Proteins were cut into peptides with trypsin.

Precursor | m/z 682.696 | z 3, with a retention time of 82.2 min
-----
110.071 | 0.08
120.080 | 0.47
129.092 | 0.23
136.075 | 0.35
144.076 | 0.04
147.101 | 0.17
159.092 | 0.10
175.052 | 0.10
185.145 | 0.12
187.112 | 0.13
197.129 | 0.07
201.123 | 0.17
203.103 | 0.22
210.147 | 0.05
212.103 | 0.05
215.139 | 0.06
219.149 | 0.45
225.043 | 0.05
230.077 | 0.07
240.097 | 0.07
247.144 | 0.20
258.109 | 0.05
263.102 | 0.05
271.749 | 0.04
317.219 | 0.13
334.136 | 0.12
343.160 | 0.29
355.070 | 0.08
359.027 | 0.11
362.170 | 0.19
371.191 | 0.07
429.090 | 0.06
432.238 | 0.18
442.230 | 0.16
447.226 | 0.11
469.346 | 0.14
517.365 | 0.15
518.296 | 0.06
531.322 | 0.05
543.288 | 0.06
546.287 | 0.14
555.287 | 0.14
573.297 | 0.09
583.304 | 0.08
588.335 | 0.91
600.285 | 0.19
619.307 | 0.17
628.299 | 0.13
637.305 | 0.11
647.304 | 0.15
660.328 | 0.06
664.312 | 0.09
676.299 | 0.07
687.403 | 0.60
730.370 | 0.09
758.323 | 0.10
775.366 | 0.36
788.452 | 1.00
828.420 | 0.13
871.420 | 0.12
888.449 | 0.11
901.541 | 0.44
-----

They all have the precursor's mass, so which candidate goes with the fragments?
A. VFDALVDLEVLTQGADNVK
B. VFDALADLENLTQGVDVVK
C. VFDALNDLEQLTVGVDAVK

Choose C, VFDALNDLEQLTVGVDAVK. Looking at matched b and y ions, we get 3 for A, 3 for B and 13 for C.

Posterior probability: 0.99
Ions assigned:
m/z 317.219: y3 +AVK
m/z 432.238: y4 +D
m/z 531.322: y5 +V
m/z 588.335: y6 +G
m/z 687.403: y7 +V
m/z 788.452: y8 +T
m/z 901.541: y9 +L
m/z 247.144: b2 +VF
m/z 362.170: b3 +D
m/z 546.287: b5 +AL
m/z 660.328: b6 +N
m/z 775.366: b7 +D
m/z 888.449: b8 +L
m/z 758.323: b7-NH3
m/z 871.420: b8-NH3
m/z 219.149: a2
m/z 518.296: a5
m/z 197.129: internal-LT-H2O
m/z 201.123: internal-TV
m/z 215.139: internal-LT
m/z 230.077: internal-ND
m/z 240.097: internal-EQ-H2O
m/z 258.109: internal-EQ
m/z 263.102: internal-FD
m/z 343.160: internal-LND
m/z 371.191: internal-LEQ
m/z 447.226: internal-FDAL
m/z 120.080: imm F